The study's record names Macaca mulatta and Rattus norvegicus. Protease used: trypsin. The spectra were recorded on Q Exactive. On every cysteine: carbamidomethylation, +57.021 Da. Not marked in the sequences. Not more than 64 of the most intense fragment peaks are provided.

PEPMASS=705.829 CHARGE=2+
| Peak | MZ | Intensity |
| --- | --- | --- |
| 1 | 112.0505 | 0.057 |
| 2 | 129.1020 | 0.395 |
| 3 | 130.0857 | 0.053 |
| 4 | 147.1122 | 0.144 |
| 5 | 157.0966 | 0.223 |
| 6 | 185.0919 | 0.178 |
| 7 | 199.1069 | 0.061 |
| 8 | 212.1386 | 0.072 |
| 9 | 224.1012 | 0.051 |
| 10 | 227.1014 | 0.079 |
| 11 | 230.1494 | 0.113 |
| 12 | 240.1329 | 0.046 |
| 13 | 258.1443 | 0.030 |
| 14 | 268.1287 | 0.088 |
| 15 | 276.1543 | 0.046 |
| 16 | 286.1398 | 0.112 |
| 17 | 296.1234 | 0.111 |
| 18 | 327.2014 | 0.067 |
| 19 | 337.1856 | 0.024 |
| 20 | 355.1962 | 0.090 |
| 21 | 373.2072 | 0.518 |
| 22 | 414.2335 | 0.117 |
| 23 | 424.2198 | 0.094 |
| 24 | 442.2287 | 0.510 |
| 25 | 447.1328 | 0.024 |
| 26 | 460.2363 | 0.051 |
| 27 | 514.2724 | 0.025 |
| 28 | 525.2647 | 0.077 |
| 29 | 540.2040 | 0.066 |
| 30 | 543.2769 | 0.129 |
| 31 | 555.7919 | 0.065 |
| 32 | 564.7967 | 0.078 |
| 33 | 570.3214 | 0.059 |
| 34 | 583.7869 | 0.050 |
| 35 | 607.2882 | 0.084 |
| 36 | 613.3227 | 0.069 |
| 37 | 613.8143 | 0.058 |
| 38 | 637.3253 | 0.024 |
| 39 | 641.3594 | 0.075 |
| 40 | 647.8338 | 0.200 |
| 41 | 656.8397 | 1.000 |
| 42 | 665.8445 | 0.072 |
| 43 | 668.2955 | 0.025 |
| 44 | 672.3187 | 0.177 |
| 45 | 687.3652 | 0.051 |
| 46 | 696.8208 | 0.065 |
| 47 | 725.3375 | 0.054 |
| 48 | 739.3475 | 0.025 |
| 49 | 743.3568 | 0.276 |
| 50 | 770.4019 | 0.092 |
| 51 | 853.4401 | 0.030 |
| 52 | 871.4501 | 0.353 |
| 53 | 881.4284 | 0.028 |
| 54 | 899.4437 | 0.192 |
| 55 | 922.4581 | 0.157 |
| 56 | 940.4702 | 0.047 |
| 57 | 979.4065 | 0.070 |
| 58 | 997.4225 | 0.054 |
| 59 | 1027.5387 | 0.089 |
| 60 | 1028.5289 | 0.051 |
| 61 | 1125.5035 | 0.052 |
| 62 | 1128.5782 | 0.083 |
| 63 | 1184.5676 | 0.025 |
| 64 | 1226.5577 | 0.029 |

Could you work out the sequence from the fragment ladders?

Precursor m/z 705.829 at 2+ works out to 1409.643 Da neutral mass.

y series, C-terminal end first, starting from the mass of water plus a proton (19.018):
y1 147.1122: +128.0944 = K
y2 276.1543: +129.0421 = E
y3 373.2072: +97.0529 = P
y4 540.2040: +166.9968 = S(+79.97)
y5 668.2955: +128.0915 = K
y? 997.4225: +329.1270 = an unread stretch
y? 1125.5035: +128.0810 = K
y? 1226.5577: +101.0542 = T
MH+ exceeds the last y ion by 184.09, corresponding to a gap that could be P + S

b fragments, read from the N-terminus, starting with one proton (1.007):
b2 185.0919: +184.0846 = a gap that could be P + S
b3 286.1398: +101.0479 = T
b4 414.2335: +128.0937 = K
b5 543.2769: +129.0434 = E
b6 672.3187: +129.0418 = E
b7 743.3568: +71.0381 = A
b8 871.4501: +128.0933 = K

Sequence with mass gaps: <gap 184.0846>TKEEAKS[+79.9663]PEK.

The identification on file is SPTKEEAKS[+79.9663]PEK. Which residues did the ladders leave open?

- SP: calculated 184.085, observed 184.0846
The whole peptide comes to 1409.644 Da, against 1409.643 measured.

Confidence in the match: high
Annotated peaks:
* 656.8397 = precursor-98^2+
* 373.2072 = y3
* 442.2287 = y4-98
* 129.1020 = y1-18
* 871.4501 = b8
* 743.3568 = b7
* 157.0966 = a2
* 899.4437 = y8-98
* 185.0919 = b2
* 672.3187 = b6
* 147.1122 = y1
* 543.2769 = b5
* 414.2335 = b4
* 230.1494 = int TK
* 286.1398 = b3
* 770.4019 = y7-98
* 355.1962 = y3-18
* 1027.5387 = y9-98
* 268.1287 = b3-18
* 1128.5782 = y10-98
* 227.1014 = int PE
* 564.7967 = y10-98^2+
* 525.2647 = b5-18
* 641.3594 = y6-98
* 212.1386 = int TK-18
* 979.4065 = y8-18
* 613.3227 = y11-98^2+
* 327.2014 = int PTK
* 540.2040 = y4
* 696.8208 = precursor-18^2+
* 199.1069 = int PT
* 570.3214 = y5-98
* 725.3375 = b7-18
* 997.4225 = y8
* 130.0857 = y1-17
* 1125.5035 = y9
* 583.7869 = b11-98^2+
* 940.4702 = b9-98
* 276.1543 = y2
* 258.1443 = a3
* 853.4401 = b8-18
* 1226.5577 = y10
* 668.2955 = y5
* 514.2724 = y9-98^2+